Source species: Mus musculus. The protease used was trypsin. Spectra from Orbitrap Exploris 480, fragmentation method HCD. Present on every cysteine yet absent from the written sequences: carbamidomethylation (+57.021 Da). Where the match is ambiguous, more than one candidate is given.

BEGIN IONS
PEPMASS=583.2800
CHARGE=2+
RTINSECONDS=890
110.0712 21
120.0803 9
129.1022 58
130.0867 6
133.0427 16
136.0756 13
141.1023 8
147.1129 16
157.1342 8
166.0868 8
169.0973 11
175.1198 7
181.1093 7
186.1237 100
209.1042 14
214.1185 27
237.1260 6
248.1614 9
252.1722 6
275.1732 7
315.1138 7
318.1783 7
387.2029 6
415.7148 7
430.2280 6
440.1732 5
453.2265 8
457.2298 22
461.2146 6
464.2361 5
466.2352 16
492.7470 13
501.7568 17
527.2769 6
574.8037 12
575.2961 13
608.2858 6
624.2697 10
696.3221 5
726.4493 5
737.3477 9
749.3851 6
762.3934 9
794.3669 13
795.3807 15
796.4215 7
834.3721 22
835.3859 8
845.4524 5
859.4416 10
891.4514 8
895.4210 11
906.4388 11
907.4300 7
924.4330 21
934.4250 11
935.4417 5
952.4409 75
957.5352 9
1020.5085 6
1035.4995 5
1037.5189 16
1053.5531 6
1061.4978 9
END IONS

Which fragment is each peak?
  147.1129 y1 +K
  248.1614 y2 +T
  464.2361 y4 +TD
  624.2697 y5 +C
  737.3477 y6 +L
  794.3669 y7 +G
  895.4210 y8 +T
  952.4409 y9 +G
  214.1185 b2 +NV
  129.1022 y1-H2O
  130.0867 y1-NH3
  934.4250 y9-H2O
  186.1237 a2
  133.0427 immonium C(cam)

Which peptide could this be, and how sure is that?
{"NVGTGLCTDTK": 0.99}
Apparently also in the isolation window: KLEVEYEQK, charge 2, m/z 583.31; its peaks: y2 275.1732, y5 696.3221, b7 891.4514, y7 924.4330, y8 1037.5189